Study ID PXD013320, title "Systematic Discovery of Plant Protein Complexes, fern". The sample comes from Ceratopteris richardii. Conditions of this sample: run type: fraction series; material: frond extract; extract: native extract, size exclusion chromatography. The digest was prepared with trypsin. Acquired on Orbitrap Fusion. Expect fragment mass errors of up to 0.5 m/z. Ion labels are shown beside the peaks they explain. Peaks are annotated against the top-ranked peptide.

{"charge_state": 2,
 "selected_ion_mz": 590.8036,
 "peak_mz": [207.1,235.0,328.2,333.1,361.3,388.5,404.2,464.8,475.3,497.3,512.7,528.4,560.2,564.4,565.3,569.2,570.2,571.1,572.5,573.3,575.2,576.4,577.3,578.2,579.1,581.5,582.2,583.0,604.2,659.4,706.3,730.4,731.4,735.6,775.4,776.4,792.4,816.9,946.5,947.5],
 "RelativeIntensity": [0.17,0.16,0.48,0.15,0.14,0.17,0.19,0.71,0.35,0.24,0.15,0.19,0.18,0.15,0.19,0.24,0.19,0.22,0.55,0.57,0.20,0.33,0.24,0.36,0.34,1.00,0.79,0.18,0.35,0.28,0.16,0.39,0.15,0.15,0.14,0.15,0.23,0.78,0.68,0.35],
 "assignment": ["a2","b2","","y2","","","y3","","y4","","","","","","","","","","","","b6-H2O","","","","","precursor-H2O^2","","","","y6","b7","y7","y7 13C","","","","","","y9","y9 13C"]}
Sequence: FSSEAALAAWK
Match confidence: 99%
Molecular formula: C55H81N13O16
Monoisotopic mass: 1179.5924 Da
Error: +0.2 ppm
Cleavages seen: 6 of 10
Protein match: Stress-response A/B barrel domain-containing protein (KP509_23G031100, A0A8T2RYE6)
Taxon: Ceratopteris richardii
Measured neutral mass: 1179.593 Da
Stretches of unproven order: F1-S2, S3-E4, A6-L7, W10-K11